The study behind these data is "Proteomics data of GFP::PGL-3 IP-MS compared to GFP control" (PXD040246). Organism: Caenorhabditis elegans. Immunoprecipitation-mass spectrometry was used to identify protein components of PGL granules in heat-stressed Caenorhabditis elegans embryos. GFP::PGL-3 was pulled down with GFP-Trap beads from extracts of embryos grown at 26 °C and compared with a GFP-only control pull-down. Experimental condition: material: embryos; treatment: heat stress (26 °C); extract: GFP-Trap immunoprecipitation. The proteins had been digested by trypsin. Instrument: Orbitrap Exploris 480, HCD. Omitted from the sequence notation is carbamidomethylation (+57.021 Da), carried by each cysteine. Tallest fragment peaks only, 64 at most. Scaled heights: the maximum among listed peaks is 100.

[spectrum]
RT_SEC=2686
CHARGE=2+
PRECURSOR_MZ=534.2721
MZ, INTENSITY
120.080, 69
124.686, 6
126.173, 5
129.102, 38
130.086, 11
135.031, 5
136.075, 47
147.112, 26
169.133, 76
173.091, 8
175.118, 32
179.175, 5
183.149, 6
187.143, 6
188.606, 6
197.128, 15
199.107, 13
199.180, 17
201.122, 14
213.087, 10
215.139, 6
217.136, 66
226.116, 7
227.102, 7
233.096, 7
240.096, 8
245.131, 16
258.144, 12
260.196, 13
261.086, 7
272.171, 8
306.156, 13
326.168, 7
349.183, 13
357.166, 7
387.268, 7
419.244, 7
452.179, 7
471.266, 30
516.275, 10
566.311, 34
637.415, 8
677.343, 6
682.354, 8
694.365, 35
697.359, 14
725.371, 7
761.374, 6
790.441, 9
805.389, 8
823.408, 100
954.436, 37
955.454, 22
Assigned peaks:
ion	m/z
y1	175.118
y2	306.156
y3	419.244
y4	566.311
y5	694.365
y6	823.408
y7	954.436
b2	245.131
y5-NH3	677.343
y6-H2O	805.389
a2	217.136
imm. F	120.080
Best candidate: LMEQFLMR, 99%
Formula: C47H78N12O12S2
Monoisotopic mass: 1066.5304 Da
Error: -0.7 ppm
Intensity explained: 44%
Bond coverage: 7 of 7
Organism: Caenorhabditis elegans
Residues whose order the peaks leave open: none